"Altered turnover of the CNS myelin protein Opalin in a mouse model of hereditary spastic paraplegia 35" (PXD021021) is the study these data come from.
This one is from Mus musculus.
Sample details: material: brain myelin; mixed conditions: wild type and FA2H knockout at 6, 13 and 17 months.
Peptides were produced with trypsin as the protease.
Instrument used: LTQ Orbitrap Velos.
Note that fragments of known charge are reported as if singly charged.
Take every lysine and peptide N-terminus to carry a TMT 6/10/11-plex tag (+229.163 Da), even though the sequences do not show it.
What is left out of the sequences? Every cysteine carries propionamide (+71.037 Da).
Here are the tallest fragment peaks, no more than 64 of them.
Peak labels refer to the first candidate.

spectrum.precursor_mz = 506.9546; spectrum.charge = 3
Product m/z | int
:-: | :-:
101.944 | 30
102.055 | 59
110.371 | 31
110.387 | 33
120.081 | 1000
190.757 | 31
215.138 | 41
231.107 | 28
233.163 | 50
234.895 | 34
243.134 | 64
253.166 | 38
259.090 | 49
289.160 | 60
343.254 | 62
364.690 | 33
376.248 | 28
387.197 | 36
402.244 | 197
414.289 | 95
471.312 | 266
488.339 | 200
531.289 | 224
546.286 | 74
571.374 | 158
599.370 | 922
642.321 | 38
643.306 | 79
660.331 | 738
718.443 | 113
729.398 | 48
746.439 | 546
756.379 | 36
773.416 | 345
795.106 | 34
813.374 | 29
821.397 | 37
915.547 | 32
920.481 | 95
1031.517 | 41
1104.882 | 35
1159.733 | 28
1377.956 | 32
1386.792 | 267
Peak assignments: 289.160 is y2; 402.244 is y3; 531.289 is y4; 660.331 is y5; 773.416 is y6; 920.481 is y7; 343.254 is b1; 414.289 is b2; 471.312 is b3; 599.370 is b4; 746.439 is b5; 1386.792 is b10; 642.321 is y5-H2O; 643.306 is y5-NH3; 756.379 is y6-NH3; 1031.517 is y8-NH3; 571.374 is a4; 718.443 is a5; 215.138 is internal LE-CO; 243.134 is internal LE; 259.090 is internal EE; 102.055 is immonium E; 120.081 is immonium F
Top candidate: LAGQFLEELRN
Confidence: confident, 99%
Other contenders: none
Formula: C65[13C]4H112N17[15N]O20
Theoretical neutral mass: 1517.8405 Da
Share of listed intensity explained: 86%
Cleavages seen: 10 of 10
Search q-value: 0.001
Neutral mass: 1517.842 Da
Residues the ladder does not order: none